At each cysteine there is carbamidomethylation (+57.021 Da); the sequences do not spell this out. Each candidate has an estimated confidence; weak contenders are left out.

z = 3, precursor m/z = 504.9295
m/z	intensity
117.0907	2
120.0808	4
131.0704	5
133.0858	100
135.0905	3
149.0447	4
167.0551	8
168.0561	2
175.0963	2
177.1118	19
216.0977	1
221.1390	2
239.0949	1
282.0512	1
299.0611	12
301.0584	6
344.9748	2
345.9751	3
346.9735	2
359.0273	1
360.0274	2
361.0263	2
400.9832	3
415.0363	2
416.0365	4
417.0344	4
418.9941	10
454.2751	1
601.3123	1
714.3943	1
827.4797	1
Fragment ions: [(454.28, "y4"), (601.31, "y5 +M[Oxidation]"), (714.39, "y6 +L"), (827.48, "y7 +L"), (216.10, "a2")]
Ranked matches:
  NEEALELLM[Oxidation]GHLK (90%)
PTMs: oxidation on M9 | Formula: C65H109N17O22S | Explained intensity: 3% | Neutral mass: 1511.767 Da | Stretches of unproven order: N1-E6, G10-K13

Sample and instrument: Digestion protease: trypsin. Acquisition: HCD on Q Exactive.